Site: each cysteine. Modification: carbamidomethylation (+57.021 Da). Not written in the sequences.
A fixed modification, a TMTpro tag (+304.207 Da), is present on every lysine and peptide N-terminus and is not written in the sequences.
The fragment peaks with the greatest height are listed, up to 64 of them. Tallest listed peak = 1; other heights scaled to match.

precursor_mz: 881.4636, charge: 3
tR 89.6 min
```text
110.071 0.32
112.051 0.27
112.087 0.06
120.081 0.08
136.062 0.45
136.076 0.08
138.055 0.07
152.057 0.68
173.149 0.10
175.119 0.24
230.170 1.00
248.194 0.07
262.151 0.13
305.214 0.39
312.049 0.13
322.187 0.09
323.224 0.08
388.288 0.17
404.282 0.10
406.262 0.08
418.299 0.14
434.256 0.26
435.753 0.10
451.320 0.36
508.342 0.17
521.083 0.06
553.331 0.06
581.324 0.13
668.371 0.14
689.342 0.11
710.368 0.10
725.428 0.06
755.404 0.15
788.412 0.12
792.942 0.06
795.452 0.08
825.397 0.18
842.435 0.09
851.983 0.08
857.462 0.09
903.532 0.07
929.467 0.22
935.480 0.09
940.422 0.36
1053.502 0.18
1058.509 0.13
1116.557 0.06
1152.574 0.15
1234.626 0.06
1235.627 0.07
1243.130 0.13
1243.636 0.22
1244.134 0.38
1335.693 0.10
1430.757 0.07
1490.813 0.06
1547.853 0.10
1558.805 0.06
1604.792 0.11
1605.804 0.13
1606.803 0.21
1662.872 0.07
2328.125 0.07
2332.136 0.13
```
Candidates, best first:
- EFEDDLVKESSSCGK (confidence 99%)
Theoretical neutral mass: 2641.3727 Da
Error: -1.4 ppm
Cleavages seen: 14 of 14
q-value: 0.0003
Taxon: Homo sapiens
Order not fixed by the main ion series: none
Annotation:
mz,ion
305.214,cleaved tag
451.320,y(1)
940.422,b(5)
434.256,b(1)
929.467,y(6)
825.397,b(4)
1053.502,b(6)
508.342,y(2)
755.404,y(4)
1152.574,b(7)
668.371,y(3)
1058.509,y(7)
581.324,b(2)
710.368,b(3)
842.435,y(5)
857.462,b(9)++
120.081,imm(F)
406.262,a(1)
851.983,y(10)++
1490.813,y(8)
553.331,a(2)
792.942,b(8)++

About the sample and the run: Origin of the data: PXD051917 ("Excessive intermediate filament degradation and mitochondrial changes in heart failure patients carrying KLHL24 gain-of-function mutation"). The sample was sourced from Homo sapiens. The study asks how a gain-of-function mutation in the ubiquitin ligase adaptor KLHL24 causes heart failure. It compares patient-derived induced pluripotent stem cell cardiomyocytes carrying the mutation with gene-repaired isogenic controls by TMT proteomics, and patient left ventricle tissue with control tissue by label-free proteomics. Proteolysis: trypsin. Which instrument and fragmentation? Orbitrap Exploris 480 and HCD.